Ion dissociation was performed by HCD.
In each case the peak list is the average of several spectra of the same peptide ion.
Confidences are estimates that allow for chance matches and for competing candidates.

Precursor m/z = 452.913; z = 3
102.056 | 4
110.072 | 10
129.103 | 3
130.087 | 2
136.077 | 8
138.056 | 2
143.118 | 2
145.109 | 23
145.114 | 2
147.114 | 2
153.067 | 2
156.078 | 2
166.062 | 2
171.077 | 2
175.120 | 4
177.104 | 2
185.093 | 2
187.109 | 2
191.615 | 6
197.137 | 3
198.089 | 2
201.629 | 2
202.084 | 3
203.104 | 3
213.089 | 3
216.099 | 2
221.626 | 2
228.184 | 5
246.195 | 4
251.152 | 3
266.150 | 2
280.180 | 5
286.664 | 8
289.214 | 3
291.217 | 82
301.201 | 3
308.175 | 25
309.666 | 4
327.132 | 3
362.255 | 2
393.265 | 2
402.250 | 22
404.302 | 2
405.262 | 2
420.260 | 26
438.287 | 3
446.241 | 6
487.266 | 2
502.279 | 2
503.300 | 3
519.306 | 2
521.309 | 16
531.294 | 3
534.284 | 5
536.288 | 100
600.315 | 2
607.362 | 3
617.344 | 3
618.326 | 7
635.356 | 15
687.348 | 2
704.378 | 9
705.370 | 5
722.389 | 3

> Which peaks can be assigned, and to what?
b3: 536.288
y1: 291.217
y2: 420.260
b1: 308.175
cleaved tag: 145.109
y2-H2O: 402.250
y3: 521.309
b4: 635.356
b5-H2O: 704.378
Imm-Y: 136.077
y4-NH3: 618.326
a1: 280.180
b5-H2O 13C: 705.370
Imm-E: 102.056
y4-NH3++: 309.666
a4: 607.362
b5: 722.389
y3-H2O: 503.300
internal SN: 202.084
b4-H2O: 617.344
internal VS: 187.109
y2-H2O++: 201.629
a2: 393.265
internal NT-H2O: 198.089
internal NT: 216.099

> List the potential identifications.
[iTRAQ4plex]-YIDVSNTEK[iTRAQ4plex] [0.99]

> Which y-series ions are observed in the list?
y1, y2 and y3.

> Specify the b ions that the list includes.
b1, b3, b4 and b5.

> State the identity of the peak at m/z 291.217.
What appears at m/z 291.217 is y1, namely the last residue (K), charge 1+.